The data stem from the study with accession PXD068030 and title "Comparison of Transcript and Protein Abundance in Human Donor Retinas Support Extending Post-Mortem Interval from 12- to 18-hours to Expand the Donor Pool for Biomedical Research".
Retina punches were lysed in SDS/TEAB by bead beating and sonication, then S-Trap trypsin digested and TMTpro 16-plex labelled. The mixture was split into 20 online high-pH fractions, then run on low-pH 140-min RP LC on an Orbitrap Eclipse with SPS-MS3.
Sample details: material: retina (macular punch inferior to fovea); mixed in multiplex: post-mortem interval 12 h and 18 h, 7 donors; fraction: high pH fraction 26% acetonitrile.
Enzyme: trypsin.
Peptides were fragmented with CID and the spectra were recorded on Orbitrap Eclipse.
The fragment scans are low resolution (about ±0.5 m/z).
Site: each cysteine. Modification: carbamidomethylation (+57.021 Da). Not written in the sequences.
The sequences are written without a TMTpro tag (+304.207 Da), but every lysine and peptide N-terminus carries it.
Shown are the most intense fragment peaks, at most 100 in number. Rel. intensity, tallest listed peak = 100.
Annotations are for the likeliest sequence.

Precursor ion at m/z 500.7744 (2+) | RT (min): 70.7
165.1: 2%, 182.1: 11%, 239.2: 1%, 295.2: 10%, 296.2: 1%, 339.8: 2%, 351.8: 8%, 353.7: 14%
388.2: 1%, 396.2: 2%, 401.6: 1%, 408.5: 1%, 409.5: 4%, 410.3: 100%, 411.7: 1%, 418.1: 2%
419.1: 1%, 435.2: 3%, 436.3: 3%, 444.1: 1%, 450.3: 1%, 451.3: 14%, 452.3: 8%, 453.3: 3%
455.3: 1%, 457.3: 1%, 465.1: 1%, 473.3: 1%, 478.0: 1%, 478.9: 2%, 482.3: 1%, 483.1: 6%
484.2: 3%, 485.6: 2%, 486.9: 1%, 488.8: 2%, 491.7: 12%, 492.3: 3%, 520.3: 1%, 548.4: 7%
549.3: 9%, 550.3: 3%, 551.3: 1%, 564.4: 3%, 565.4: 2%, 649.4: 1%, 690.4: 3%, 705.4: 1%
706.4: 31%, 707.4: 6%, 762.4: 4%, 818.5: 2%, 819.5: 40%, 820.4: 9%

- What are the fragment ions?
  y1 at 182.1, y6 at 549.3, b1 at 452.3, b5 at 762.4, b6 at 819.5, y1-NH3 at 165.1, precursor-H2O 2+ at 491.7, b1 isotope at 453.3, y6 isotope at 550.3, b6 isotope at 820.4

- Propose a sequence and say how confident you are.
  FVGPGGY (confidence 95%)

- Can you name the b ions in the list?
  b1, b5 and b6.

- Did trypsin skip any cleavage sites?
  Zero.

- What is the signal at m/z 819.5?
  Peak m/z 819.5 -> b6: the first 6 residues (FVGPGG), charge 1+.